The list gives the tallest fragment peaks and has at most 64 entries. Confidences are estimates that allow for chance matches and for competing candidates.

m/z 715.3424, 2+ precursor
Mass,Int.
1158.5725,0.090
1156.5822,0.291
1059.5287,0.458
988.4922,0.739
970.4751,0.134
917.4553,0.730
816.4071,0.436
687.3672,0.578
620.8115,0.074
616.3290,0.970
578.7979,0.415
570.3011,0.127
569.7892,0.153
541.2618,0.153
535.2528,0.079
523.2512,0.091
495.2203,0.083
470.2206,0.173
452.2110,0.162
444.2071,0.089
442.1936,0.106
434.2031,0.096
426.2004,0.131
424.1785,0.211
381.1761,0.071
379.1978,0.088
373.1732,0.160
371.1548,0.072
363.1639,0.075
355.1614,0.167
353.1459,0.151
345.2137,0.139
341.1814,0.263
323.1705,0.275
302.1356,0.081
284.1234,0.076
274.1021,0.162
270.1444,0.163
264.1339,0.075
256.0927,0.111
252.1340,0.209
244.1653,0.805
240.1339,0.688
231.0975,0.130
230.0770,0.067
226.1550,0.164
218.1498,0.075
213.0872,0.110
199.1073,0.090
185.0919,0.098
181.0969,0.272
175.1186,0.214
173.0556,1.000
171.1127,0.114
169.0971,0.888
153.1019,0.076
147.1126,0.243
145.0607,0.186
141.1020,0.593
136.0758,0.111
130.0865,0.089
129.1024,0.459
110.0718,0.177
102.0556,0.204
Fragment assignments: 147.11 = y1 | 244.17 = y2 | 345.21 = y3 | 616.33 = y6 | 687.37 = y7 | 816.41 = y8 | 917.46 = y9 | 988.49 = y10 | 1059.53 = y11 | 1156.58 = y12 | 578.80 = y12(2+) | 173.06 = b1 | 274.10 = b2 | 371.15 = b3 | 442.19 = b4 | 129.10 = y1-18 | 130.09 = y1-17 | 226.16 = y2-18 | 970.48 = y10-18 | 569.79 = y12-18(2+) | 620.81 = y13-17(2+) | 256.09 = b2-18 | 353.15 = b3-18 | 424.18 = b4-18 | 495.22 = b5-18 | 145.06 = a1 | 141.10 = int PA-28 | 169.10 = int PA | 171.11 = int TP-28 | 181.10 = int TP-18 | 185.09 = int PS | 199.11 = int TP | 213.09 = int TE-18 | 231.10 = int TE | 240.13 = int PAA | 252.13 = int TPA-18 | 270.14 = int TPA | 284.12 = int ATE-18 | 302.14 = int ATE | 341.18 = int TPAA | 373.17 = int AATE | 470.22 = int PAATE | 541.26 = int PAATEA | 102.06 = immonium E
Matches: {"[Carbamyl]-ETPAATEAPSSTPK": "secure, 99%"}
PTMs: carbamylation on the N-terminus
Mass error: -2.1 ppm
Intensity explained: 85%
Bond coverage: 11 of 13
From protein: Brain acid soluble protein 1 (BASP1, P80723)
Species: Homo sapiens
Neutral mass: 1428.670 Da

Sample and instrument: The origin of the sample is Homo sapiens. Recorded for this sample: material: lung tissue; clinical group: lung squamous cell carcinoma tumor; method: label-free LC-MS/MS, Q Exactive, basic reversed-phase fractionation; fraction: bRPLC fraction 08. The peptides come from proteins digested with trypsin. The data were collected using HCD fragmentation.